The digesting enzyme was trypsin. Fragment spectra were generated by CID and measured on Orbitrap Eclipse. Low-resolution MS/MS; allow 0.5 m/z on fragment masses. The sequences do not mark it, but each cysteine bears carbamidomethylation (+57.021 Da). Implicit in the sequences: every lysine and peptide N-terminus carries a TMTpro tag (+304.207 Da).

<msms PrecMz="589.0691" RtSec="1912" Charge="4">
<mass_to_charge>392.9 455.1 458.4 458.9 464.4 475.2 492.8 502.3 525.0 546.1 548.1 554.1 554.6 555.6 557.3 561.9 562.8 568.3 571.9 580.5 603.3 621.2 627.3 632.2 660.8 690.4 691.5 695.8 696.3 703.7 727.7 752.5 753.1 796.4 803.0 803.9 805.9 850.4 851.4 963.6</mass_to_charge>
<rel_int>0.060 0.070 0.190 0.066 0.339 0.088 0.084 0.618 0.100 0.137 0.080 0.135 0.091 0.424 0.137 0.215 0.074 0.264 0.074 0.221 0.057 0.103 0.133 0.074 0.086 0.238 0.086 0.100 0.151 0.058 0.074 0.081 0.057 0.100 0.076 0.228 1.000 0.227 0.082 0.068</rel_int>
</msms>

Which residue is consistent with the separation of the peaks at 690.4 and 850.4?
With a residue mass of 160.0, cysteine (C) with carbamidomethylation matches the gap of 160.0.

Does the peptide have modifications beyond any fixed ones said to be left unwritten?
No modifications to list.

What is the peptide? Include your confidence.
- KHEATSQLCSQTQAR 0.99

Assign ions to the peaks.
464.4 b7^3; 475.2 y4; 502.3 b3^2 or b8^3; 546.1 y9^2; 555.6 b9^3; 603.3 y5; 627.3 b11^3; 660.8 b12^3; 690.4 y6; 691.5 y6 iso1; 696.3 b7^2; 752.5 b8^2; 850.4 y7; 851.4 y7 iso1; 963.6 y8

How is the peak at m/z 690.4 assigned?
The signal at m/z 690.4 corresponds to y6, namely the last 6 residues (SQTQAR), charge 1+.

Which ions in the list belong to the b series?
b7, b8, b9, b11 and b12.

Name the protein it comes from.
Nesprin-1 (Syne1, Q6ZWR6), residues 2386 to 2400.